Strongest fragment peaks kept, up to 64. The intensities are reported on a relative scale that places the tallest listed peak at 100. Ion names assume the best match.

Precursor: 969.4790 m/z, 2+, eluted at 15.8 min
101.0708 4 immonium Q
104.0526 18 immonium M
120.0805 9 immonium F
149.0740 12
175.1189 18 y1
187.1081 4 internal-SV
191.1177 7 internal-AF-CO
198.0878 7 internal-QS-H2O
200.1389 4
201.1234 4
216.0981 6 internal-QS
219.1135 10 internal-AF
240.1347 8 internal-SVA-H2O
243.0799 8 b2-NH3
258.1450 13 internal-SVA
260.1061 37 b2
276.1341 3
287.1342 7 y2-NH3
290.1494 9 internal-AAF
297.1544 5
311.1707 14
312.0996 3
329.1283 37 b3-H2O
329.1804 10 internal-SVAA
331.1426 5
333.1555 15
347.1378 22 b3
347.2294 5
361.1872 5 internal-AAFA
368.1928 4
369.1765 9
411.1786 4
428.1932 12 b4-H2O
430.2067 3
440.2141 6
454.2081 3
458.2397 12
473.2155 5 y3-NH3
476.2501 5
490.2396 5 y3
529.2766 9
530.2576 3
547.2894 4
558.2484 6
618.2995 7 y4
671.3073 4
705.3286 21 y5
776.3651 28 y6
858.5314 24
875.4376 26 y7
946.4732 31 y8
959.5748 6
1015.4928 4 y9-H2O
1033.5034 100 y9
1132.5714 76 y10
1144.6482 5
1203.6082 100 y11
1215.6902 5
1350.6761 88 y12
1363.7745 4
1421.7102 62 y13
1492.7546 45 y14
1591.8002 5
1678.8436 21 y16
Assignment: MQSVAAFAVSAVASQWER [near certain]
PTMs: none
Molecular formula: C85H132N24O26S
Theoretical neutral mass: 1936.9465 Da
Intensity explained: 82%

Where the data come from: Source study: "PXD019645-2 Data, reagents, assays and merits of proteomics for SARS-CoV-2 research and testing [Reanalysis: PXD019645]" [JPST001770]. Proteolysis: trypsin. The mass spectrometer was Orbitrap Fusion Lumos.